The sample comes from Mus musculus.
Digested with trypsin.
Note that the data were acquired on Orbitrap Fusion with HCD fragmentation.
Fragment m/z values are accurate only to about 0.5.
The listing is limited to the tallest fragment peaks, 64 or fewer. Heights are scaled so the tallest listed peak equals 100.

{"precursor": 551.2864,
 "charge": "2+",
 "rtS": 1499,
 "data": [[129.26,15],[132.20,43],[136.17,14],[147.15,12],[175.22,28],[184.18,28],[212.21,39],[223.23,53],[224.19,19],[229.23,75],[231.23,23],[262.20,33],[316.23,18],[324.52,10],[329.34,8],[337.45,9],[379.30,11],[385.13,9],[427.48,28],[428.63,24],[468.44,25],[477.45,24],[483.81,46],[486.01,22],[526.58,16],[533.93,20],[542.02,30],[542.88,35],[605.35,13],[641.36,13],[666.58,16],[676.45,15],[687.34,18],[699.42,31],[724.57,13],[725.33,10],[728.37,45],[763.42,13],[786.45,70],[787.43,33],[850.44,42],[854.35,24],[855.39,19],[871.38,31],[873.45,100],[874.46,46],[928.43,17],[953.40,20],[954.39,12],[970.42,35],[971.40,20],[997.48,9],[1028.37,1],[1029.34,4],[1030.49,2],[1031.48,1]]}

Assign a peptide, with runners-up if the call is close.
NNSSGRAPSVI (high)

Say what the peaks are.
132.20 is y1; 229.23 is b2; 231.23 is y2; 316.23 is b3; 385.13 is b4-H2O; 687.34 is b7; 699.42 is y7; 786.45 is y8; 787.43 is y8 13C; 854.35 is b9-NH3; 871.38 is b9; 873.45 is y9; 874.46 is y9 13C; 953.40 is b10-NH3; 954.39 is b10-NH3 13C; 970.42 is b10; 971.40 is b10 13C

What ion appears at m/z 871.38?
The signal at m/z 871.38 corresponds to b9, namely the first 9 residues (NNSSGRAPS), charge 1+.

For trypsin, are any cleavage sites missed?
No cut occurred after R6, so the count is 1.

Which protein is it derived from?
Arf-GAP with GTPase, ANK repeat and PH domain-containing protein 1 (Agap1, Q8BXK8), residues 847 to 857.

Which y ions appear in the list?
y1, y2, y7, y8 and y9.